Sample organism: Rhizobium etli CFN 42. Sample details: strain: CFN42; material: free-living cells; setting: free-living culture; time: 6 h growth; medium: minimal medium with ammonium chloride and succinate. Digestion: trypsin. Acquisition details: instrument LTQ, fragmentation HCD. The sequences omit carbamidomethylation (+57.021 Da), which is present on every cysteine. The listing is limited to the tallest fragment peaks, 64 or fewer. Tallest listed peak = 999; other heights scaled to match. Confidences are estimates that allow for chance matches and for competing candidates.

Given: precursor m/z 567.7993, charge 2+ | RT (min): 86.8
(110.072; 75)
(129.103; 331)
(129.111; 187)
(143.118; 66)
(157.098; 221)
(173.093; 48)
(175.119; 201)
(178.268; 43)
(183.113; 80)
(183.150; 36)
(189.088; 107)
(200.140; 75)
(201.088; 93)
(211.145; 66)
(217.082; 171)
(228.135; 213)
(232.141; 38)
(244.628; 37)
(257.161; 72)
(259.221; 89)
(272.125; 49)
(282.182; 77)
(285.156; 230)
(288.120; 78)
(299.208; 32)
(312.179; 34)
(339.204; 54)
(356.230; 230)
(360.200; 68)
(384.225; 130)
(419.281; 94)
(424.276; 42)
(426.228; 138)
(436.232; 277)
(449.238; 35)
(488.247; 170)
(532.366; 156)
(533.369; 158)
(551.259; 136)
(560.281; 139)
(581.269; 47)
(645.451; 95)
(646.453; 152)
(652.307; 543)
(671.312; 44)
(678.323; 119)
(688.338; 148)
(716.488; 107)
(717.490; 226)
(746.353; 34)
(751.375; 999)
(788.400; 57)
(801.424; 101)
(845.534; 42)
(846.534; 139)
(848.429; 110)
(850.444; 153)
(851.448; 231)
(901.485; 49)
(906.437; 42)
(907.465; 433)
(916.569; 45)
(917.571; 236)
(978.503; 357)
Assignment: GVAGVVTDGGFR, probability 0.99
Chemical formula: C49H79N15O16 | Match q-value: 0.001 | Neutral mass: 1133.584 Da
What each peak is: 129.103: a2 | 157.098: b2 | 175.119: y1 | 189.088: int(TD-CO) | 200.140: a3 | 217.082: int(TD) | 228.135: b3 | 257.161: a4 | 285.156: b4 | 356.230: a5 | 384.225: b5 | 436.232: y4 | 551.259: y5 | 652.307: y6 | 751.375: y7 | 850.444: y8 | 907.465: y9 | 978.503: y10